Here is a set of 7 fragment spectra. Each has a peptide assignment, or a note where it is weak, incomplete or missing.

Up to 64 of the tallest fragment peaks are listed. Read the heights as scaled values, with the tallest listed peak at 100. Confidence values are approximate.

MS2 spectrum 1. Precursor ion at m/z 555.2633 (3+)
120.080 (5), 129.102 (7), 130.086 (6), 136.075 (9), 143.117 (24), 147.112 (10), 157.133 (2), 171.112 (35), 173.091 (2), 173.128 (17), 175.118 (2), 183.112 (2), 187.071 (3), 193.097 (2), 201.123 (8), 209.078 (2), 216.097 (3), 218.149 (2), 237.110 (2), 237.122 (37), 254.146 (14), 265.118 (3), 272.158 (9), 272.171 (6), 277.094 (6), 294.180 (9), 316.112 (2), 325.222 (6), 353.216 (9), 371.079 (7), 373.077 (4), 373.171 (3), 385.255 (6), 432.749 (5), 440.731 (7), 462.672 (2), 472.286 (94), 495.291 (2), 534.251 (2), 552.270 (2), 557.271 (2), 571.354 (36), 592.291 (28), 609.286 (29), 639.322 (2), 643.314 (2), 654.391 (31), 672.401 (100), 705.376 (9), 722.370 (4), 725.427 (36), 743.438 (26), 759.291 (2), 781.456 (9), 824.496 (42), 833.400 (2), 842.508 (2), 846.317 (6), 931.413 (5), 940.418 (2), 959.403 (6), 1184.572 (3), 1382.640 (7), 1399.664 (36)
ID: TYNTAADSLLGETSAK with a sodium ion in place of a proton (+21.982 Da) (unlocalised) (prob. 90%)
Protein: Probable nucleolar protein 5-2 (NOP5-2, Q9MAB3)
Location: 435-450
Matched peaks:
m/z 237.122: a2
m/z 1399.664: y14
m/z 592.291: y6
m/z 147.112: y1
m/z 136.075: imm Y
m/z 705.376: y7
m/z 201.123: y2-17
m/z 1382.640: y14-17
m/z 129.102: y1-18
m/z 130.086: y1-17
m/z 846.317: b8
m/z 959.403: b9
m/z 931.413: a9
m/z 265.118: b2
m/z 1184.572: y12
m/z 643.314: y13^2+
m/z 557.271: y11^2+
m/z 218.149: y2
m/z 759.291: b7

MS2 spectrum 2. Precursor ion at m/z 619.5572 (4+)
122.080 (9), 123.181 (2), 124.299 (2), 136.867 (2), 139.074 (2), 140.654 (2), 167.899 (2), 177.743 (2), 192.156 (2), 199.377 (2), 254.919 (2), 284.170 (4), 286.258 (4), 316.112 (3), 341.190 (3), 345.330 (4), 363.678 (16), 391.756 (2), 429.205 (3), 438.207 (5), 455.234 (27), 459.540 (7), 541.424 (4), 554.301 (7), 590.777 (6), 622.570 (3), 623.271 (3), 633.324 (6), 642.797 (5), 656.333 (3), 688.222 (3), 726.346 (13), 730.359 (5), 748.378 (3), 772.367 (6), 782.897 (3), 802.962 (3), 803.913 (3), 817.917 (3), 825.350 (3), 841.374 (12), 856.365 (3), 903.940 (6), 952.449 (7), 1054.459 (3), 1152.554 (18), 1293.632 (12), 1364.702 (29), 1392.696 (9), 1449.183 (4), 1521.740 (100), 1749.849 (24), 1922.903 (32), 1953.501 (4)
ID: unidentified

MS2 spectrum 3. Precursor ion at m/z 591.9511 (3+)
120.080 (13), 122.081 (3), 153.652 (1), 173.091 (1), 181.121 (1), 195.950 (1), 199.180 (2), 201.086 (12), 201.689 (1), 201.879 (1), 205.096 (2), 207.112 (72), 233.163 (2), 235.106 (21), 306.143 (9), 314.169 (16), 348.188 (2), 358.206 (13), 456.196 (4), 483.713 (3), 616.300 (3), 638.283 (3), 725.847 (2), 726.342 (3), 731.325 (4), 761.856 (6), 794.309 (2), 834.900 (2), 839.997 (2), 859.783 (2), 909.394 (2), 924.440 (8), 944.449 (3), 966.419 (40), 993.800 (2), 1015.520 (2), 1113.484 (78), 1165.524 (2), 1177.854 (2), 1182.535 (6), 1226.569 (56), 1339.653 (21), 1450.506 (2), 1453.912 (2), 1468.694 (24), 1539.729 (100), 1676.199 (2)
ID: unknown

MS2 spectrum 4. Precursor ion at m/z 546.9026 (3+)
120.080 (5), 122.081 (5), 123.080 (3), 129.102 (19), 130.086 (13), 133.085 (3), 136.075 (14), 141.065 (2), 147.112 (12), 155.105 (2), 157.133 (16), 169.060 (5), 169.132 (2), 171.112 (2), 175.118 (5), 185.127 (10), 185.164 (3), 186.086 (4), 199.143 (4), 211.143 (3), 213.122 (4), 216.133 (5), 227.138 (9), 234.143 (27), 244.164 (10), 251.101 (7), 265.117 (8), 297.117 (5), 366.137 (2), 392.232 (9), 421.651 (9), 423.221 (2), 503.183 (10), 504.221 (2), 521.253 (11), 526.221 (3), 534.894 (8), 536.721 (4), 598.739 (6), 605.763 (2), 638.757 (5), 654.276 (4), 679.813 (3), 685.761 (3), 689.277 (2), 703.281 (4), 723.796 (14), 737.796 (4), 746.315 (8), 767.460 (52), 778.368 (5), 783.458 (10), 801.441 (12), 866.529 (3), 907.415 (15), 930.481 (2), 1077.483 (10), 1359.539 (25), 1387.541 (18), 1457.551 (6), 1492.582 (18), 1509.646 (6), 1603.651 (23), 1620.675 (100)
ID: EGQNDIFYITGESK + a calcium ion in place of two protons (+37.947 Da) (site open) (prob. 40%)
Matched peaks:
m/z 234.143: y2
m/z 129.102: y1-18
m/z 1387.541: b12-18
m/z 1492.582: b13
m/z 136.075: imm Y
m/z 130.086: y1-17
m/z 147.112: y1
m/z 521.253: y5
m/z 746.315: y13-18^2+
m/z 1509.646: y13
m/z 120.080: imm F
m/z 216.133: y2-18
m/z 297.117: b3-18
m/z 169.060: b2-18
m/z 654.276: y11-17^2+
m/z 605.763: y10^2+

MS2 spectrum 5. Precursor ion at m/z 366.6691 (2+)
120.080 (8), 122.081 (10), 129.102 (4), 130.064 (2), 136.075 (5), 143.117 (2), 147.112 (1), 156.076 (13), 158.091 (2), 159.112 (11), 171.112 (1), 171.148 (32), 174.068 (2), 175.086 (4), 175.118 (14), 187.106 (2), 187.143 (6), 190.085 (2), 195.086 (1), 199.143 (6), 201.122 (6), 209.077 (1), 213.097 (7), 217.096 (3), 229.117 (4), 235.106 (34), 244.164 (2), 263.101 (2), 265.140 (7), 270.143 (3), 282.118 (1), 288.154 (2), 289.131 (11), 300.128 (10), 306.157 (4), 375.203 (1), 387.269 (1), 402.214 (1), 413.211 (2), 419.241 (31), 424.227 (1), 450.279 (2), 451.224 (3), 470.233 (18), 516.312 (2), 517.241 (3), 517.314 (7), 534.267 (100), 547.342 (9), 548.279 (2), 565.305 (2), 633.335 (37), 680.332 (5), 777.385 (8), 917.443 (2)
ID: DFGLSGH (prob. 85%)
Monoisotopic mass: 731.3239 Da
Protein: Small ribosomal subunit protein uS14c (rps14, P56804)
Location: 75-81
Termini: one end was not made by the enzyme
Matched peaks:
m/z 235.106: a2
m/z 470.233: y5
m/z 156.076: y1
m/z 300.128: y3
m/z 120.080: imm F
m/z 213.097: y2
m/z 263.101: b2
m/z 413.211: y4
m/z 282.118: y3-18
m/z 195.086: y2-18

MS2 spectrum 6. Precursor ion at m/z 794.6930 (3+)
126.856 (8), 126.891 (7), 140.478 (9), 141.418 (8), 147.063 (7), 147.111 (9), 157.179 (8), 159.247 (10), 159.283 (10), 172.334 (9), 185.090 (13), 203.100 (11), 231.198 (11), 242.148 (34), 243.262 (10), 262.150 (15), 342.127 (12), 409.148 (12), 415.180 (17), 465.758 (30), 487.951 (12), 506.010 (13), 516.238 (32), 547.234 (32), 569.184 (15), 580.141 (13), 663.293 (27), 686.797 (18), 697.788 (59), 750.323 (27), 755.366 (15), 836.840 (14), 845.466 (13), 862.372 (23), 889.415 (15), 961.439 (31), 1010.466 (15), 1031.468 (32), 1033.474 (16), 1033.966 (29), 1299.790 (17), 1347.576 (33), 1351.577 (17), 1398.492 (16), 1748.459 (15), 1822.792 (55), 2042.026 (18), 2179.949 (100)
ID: TTNGSVVETVPDEPNGDVSAESR and a sodium ion in place of a proton (+21.982 Da), position not fixed by the fragments (prob. 40%)
Matched peaks:
m/z 2179.949: y21
m/z 697.788: y13^2+
m/z 1822.792: y17
m/z 1031.468: y10
m/z 516.238: y10^2+
m/z 961.439: y18^2+
m/z 862.372: y16^2+
m/z 1351.577: b13
m/z 1033.474: y20^2+
m/z 889.415: b9
m/z 262.150: y2
m/z 185.090: b2-18
m/z 203.100: b2

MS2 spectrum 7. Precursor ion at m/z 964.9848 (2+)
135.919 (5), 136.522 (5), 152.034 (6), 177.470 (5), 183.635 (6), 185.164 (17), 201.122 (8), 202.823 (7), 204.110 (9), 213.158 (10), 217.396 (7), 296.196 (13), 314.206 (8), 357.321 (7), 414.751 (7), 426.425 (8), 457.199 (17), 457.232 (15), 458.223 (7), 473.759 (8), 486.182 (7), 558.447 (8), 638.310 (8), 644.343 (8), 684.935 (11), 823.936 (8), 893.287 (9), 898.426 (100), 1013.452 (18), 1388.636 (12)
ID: IVTVQEFVDPYYQEAK (prob. 90%)
Monoisotopic mass: 1927.9567 Da
Termini: one end was not made by the enzyme
Matched peaks:
m/z 898.426: y7
m/z 1013.452: y8
m/z 185.164: a2
m/z 296.196: b3-18
m/z 1388.636: y11
m/z 213.158: b2
m/z 638.310: y5
m/z 314.206: b3
m/z 201.122: y2-17
m/z 458.223: y4-17

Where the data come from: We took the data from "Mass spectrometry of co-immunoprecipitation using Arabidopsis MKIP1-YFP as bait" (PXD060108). The sample material stems from Arabidopsis thaliana. Co-immunoprecipitation with anti-YFP beads coupled to shotgun proteomics was used to identify proteins bound to the plastid protein MKIP1 in Arabidopsis lines expressing MKIP1-YFP, with untransformed wild-type (Col-0) plants as controls. Three independent experiments with multiple replicate plants were analysed separately. Digestion protease: trypsin. These spectra were measured on Q Exactive. Note that fragments of known charge are reported as if singly charged.